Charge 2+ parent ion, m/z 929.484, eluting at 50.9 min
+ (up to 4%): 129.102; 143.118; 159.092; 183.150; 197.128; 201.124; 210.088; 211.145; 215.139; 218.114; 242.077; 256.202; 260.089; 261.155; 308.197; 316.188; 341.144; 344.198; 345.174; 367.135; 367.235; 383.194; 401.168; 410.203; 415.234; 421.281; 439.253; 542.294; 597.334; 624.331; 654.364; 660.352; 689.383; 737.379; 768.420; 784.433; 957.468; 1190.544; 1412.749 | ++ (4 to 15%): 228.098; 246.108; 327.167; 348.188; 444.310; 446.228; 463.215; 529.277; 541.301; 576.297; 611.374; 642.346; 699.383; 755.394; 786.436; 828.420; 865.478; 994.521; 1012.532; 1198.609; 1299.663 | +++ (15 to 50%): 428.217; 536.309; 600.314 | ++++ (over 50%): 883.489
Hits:
1. (+57.02)-TSVTLTWEPPLLDGGSK: 0.75
Precursor neutral mass: 1856.953 Da
Peaks accounted for:
- 348.188: y4
- 463.215: y5
- 576.297: y6
- 689.383: y7
- 786.436: y8
- 883.489: y9
- 1012.532: y10
- 1198.609: y11
- 1299.663: y12
- 1412.749: y13
- 246.108: b2
- 345.174: b3
- 446.228: b4
- 660.352: b6
- 129.102: y1-H2O
- 768.420: y8-H2O
- 865.478: y9-H2O
- 994.521: y10-H2O
- 228.098: b2-H2O
- 327.167: b3-H2O
- 428.217: b4-H2O
- 541.301: b5-H2O
- 642.346: b6-H2O
- 828.420: b7-H2O
- 957.468: b8-H2O
- 218.114: a2
- 183.150: internal PL-CO
- 197.128: internal TL-H2O
- 201.124: internal VT
- 211.145: internal PL
- 215.139: internal TL
- 308.197: internal PPL
- 316.188: internal TLT
- 421.281: internal PPLL
- 439.253: internal PLLD
- 536.309: internal PPLLD
- 159.092: immonium W

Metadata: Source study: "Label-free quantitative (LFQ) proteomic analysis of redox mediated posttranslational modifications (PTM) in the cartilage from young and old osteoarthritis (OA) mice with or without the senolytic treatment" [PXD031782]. The sample was prepared from Mus musculus. The study asks whether intra-articular senolytic treatment (UBX0101, a p53/MDM2 interaction inhibitor) changes oxidative post-translational modifications (advanced glycation and lipoxidation end products) and protein abundance in knee joint cartilage of young and aged mice with surgically induced osteoarthritis. Young (10 week) and aged (19 month) male mice received anterior cruciate ligament transection and then vehicle or UBX0101 injections, and cartilage proteins were analysed by label-free proteomics. Conditions of this sample: strain: C57BL/6; material: knee joint cartilage; health: osteoarthritis (anterior cruciate ligament transection). The protease used was trypsin. Analysis was carried out on Q Exactive HF.